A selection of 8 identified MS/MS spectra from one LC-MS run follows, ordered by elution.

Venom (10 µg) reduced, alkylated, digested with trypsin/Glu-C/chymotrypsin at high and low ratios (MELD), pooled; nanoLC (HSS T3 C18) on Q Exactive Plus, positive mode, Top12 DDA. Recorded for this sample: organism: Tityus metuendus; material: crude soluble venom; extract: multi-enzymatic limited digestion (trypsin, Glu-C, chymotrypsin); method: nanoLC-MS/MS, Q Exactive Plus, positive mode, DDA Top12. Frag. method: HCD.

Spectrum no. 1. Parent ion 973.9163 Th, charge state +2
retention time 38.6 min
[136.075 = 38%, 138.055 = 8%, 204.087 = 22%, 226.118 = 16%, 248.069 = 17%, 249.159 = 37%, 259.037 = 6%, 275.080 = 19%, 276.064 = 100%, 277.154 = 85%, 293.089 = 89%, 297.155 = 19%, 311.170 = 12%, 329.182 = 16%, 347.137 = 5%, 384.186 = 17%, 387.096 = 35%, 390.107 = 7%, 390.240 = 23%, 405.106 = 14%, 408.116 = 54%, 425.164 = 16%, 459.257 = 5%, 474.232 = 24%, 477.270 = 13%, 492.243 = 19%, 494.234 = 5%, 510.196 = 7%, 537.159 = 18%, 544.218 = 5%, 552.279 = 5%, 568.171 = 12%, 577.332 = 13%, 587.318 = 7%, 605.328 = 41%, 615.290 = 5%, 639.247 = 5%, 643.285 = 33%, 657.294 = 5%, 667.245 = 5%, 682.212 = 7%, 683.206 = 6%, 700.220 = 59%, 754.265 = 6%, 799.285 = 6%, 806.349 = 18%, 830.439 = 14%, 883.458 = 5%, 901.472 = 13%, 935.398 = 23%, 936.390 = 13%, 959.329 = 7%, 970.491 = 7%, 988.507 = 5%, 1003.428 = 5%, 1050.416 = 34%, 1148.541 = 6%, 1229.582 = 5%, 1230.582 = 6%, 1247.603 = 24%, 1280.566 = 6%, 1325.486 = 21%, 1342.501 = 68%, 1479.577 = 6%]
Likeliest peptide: YLLSQPQASCVYEDCNN
Reliability: highly likely
Share of listed intensity explained: 37%
Cleavages seen: 7 of 16
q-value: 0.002
Annotated peaks:
| m/z | ion |
|---|---|
| 136.075 | imm(Y) |
| 249.159 | a(2) |
| 277.154 | b(2) |
| 297.155 | PQA internal |
| 311.170 | LSQ-H2O internal |
| 329.182 | LSQ internal |
| 384.186 | PQAS internal |
| 390.240 | b(3) |
| 459.257 | b(4)-H2O |
| 477.270 | b(4) |
| 577.332 | a(5) |
| 587.318 | b(5)-H2O |
| 605.328 | b(5) |
| 830.439 | b(7) |
| 883.458 | b(8)-H2O |
| 901.472 | b(8) |
| 959.329 | y(8) |
| 970.491 | b(9)-H2O |
| 988.507 | b(9) |
| 1325.486 | y(12)-NH3 |
| 1342.501 | y(12) |

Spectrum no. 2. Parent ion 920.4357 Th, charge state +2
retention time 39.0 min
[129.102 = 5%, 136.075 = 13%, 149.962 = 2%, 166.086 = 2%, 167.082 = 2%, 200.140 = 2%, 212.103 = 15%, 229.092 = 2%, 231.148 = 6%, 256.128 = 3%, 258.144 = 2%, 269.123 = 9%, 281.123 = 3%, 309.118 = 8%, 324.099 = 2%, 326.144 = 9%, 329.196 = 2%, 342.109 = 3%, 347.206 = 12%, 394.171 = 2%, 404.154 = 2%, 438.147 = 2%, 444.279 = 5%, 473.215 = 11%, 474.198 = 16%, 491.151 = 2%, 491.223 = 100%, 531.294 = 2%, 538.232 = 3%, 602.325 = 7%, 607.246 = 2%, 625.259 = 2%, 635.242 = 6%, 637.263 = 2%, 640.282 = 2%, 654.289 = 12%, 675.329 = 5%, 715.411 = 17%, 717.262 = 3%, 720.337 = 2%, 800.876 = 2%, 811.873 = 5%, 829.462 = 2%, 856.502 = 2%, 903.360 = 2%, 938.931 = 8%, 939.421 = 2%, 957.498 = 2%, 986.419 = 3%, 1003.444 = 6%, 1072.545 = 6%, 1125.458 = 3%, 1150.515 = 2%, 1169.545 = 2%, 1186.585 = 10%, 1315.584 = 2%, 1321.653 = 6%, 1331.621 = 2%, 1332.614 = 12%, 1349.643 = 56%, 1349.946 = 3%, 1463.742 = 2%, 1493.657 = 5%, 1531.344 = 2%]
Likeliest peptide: KAFPSAINQDNYPNGGF
Reliability: almost certain
Share of listed intensity explained: 75%
Cleavages seen: 12 of 16
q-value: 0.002
Annotated peaks:
| m/z | ion |
|---|---|
| 136.075 | imm(Y) |
| 166.086 | y(1) |
| 200.140 | b(2) |
| 212.103 | PN internal |
| 229.092 | NGG internal |
| 256.128 | PSA internal |
| 269.123 | PNG internal |
| 326.144 | PNGG internal |
| 329.196 | b(3)-H2O |
| 347.206 | b(3) |
| 394.171 | y(4) |
| 474.198 | y(5)-NH3 |
| 491.223 | y(5) |
| 531.294 | b(5) |
| 602.325 | b(6) |
| 637.263 | y(6)-NH3 |
| 654.289 | y(6) |
| 675.329 | b(12)++ |
| 715.411 | b(7) |
| 800.876 | b(15)-NH3++ |
| 829.462 | b(8) |
| 957.498 | b(9) |
| 1072.545 | b(10) |
| 1125.458 | y(10) |
| 1169.545 | b(11)-NH3 |
| 1186.585 | b(11) |
| 1321.653 | a(12) |
| 1331.621 | b(12)-H2O |
| 1332.614 | b(12)-NH3 |
| 1349.643 | b(12) |
| 1493.657 | y(14) |

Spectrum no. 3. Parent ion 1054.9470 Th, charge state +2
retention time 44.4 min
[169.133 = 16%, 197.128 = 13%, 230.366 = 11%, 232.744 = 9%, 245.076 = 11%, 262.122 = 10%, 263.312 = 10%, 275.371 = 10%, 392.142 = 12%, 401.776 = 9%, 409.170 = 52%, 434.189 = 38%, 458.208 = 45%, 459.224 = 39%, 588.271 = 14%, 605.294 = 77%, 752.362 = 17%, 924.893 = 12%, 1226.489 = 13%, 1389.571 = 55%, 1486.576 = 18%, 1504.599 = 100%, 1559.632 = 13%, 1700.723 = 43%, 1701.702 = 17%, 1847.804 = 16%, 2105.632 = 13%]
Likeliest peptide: EESHGIVDNNMYDPVFNE
Reliability: highly likely
Share of listed intensity explained: 72%
Cleavages seen: 6 of 17
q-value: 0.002
Annotated peaks:
| m/z | ion |
|---|---|
| 169.133 | PV-CO internal |
| 197.128 | PV internal |
| 245.076 | y(2)-NH3 |
| 392.142 | y(3)-NH3 |
| 409.170 | y(3) |
| 459.224 | DPVF internal |
| 588.271 | y(5)-NH3 |
| 605.294 | y(5) |
| 752.362 | b(7) |
| 1226.489 | b(11) |
| 1389.571 | b(12) |
| 1486.576 | b(13)-H2O |
| 1504.599 | b(13) |
| 1700.723 | b(15) |
| 1847.804 | b(16) |

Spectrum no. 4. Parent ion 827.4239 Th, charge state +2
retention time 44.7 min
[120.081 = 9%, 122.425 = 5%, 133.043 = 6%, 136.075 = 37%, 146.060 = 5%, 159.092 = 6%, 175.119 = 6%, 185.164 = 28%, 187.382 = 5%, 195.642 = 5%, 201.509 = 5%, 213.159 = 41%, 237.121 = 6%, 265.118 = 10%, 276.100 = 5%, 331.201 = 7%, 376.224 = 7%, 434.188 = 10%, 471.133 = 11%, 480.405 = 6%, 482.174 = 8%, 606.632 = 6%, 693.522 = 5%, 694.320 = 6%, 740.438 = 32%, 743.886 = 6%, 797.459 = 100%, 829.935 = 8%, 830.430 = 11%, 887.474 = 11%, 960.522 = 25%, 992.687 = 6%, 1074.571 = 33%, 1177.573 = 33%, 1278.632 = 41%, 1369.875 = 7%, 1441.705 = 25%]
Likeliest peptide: VLYTCNYGPAGNLIR
Reliability: almost certain
Share of listed intensity explained: 70%
Cleavages seen: 8 of 14
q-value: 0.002
Annotated peaks:
| m/z | ion |
|---|---|
| 136.075 | imm(Y) |
| 175.119 | y(1) |
| 185.164 | a(2) |
| 213.159 | b(2) |
| 237.121 | YT-CO internal |
| 265.118 | YT internal |
| 376.224 | b(3) |
| 694.320 | b(6) |
| 740.438 | y(7) |
| 797.459 | y(8) |
| 960.522 | y(9) |
| 1074.571 | y(10) |
| 1177.573 | y(11) |
| 1278.632 | y(12) |

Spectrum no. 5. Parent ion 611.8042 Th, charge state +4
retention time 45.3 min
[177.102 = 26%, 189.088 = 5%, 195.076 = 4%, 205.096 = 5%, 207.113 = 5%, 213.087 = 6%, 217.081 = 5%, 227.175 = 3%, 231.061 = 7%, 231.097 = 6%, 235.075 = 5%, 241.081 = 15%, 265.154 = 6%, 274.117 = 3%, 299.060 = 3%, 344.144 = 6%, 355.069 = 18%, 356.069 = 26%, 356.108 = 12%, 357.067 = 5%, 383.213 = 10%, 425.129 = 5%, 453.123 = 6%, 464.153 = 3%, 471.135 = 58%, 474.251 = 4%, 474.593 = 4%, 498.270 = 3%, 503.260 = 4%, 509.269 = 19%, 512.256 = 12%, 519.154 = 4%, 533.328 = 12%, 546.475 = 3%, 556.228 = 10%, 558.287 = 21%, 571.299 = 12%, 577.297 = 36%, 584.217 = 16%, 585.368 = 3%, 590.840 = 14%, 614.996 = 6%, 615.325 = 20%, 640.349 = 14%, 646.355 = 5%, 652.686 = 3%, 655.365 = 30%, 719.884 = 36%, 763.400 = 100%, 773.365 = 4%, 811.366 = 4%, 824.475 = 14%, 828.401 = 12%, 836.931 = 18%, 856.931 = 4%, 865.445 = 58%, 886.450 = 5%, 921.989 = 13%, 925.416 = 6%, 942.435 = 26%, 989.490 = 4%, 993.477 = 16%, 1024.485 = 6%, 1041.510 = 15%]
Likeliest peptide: EEDDLLGFSEEDLKAIKEHRA
Reliability: almost certain
Share of listed intensity explained: 69%
Cleavages seen: 13 of 20
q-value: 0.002
Annotated peaks:
| m/z | ion |
|---|---|
| 177.102 | GF-CO internal |
| 189.088 | SE-CO internal |
| 205.096 | GF internal |
| 217.081 | SE internal |
| 227.175 | LL internal |
| 231.061 | DD internal |
| 231.097 | a(2) |
| 241.081 | b(2)-H2O |
| 344.144 | DDL internal |
| 356.108 | b(3)-H2O |
| 383.213 | y(3) |
| 471.135 | b(4)-H2O |
| 509.269 | y(13)+++ |
| 512.256 | y(4) |
| 533.328 | y(9)++ |
| 558.287 | y(14)+++ |
| 577.297 | y(15)+++ |
| 584.217 | b(5)-H2O |
| 590.840 | y(10)++ |
| 614.996 | y(16)+++ |
| 640.349 | y(5) |
| 646.355 | y(11)-H2O++ |
| 652.686 | y(17)+++ |
| 655.365 | y(11)++ |
| 719.884 | y(12)++ |
| 763.400 | y(13)++ |
| 824.475 | y(7) |
| 836.931 | y(14)++ |
| 856.931 | y(15)-NH3++ |
| 865.445 | y(15)++ |
| 921.989 | y(16)++ |

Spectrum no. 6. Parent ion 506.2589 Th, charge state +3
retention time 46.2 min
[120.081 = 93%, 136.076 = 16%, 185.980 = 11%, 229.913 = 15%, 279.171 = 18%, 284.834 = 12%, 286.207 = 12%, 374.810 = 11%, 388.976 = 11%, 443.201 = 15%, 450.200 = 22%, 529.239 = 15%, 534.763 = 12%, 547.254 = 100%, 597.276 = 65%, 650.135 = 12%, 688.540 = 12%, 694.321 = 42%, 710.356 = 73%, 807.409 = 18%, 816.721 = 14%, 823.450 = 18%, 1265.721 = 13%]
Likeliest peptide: HFSAPGLIFPDGMK
Reliability: highly likely
Share of listed intensity explained: 73%
Cleavages seen: 6 of 13
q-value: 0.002
Annotated peaks:
| m/z | ion |
|---|---|
| 120.081 | imm(F) |
| 443.201 | b(4) |
| 450.200 | y(4) |
| 529.239 | y(5)-H2O |
| 547.254 | y(5) |
| 597.276 | b(6) |
| 694.321 | y(6) |
| 710.356 | b(7) |
| 807.409 | y(7) |
| 823.450 | b(8) |

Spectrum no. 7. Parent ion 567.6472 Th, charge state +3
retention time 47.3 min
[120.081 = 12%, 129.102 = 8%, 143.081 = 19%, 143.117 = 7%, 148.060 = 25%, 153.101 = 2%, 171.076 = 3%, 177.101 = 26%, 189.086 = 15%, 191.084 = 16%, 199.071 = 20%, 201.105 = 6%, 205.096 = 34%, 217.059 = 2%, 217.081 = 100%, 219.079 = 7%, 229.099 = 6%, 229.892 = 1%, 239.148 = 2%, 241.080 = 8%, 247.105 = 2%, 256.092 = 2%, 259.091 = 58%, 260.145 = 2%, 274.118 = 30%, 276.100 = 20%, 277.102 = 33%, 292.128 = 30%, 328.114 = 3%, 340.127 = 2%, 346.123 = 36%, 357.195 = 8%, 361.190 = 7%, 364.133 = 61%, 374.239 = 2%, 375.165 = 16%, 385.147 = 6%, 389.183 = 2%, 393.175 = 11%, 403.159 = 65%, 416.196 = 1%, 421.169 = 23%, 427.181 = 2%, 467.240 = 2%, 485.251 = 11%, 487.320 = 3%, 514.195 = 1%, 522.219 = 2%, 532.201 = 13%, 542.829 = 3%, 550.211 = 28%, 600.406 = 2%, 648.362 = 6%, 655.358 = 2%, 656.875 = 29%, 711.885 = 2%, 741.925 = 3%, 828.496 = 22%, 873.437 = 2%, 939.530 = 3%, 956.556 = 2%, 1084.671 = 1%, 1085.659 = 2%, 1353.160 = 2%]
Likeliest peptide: SMGIPMKQPMLINLK
Reliability: highly likely
Share of listed intensity explained: 16%
Cleavages seen: 9 of 14
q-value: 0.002
Annotated peaks:
| m/z | ion |
|---|---|
| 129.102 | y(1)-H2O |
| 191.084 | a(2) |
| 219.079 | b(2) |
| 276.100 | b(3) |
| 361.190 | a(4) |
| 374.239 | y(3) |
| 389.183 | b(4) |
| 487.320 | y(4) |
| 542.829 | y(9)++ |
| 600.406 | y(5) |
| 648.362 | y(11)-NH3++ |
| 656.875 | y(11)++ |
| 741.925 | y(13)++ |
| 828.496 | y(7) |
| 873.437 | b(8) |
| 939.530 | y(8)-NH3 |
| 956.556 | y(8) |

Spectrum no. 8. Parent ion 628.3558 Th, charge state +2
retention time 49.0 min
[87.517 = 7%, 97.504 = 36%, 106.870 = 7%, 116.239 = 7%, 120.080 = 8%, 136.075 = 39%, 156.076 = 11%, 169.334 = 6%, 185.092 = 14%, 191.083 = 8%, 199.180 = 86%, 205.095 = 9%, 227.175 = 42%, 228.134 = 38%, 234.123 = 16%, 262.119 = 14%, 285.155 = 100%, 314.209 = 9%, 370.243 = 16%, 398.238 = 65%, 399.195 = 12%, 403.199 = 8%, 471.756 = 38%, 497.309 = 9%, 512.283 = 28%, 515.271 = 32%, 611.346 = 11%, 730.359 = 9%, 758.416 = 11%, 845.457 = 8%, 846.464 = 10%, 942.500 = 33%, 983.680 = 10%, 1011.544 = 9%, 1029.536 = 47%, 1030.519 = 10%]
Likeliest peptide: LISPSFVLTAAH
Reliability: almost certain
Share of listed intensity explained: 47%
Cleavages seen: 8 of 11
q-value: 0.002
Annotated peaks:
| m/z | ion |
|---|---|
| 120.080 | imm(F) |
| 156.076 | y(1) |
| 185.092 | SP internal |
| 199.180 | a(2) |
| 227.175 | b(2) |
| 314.209 | b(3) |
| 399.195 | y(4) |
| 471.756 | y(9)++ |
| 512.283 | y(5) |
| 515.271 | y(10)++ |
| 611.346 | y(6) |
| 758.416 | y(7) |
| 845.457 | y(8) |
| 942.500 | y(9) |
| 1029.536 | y(10) |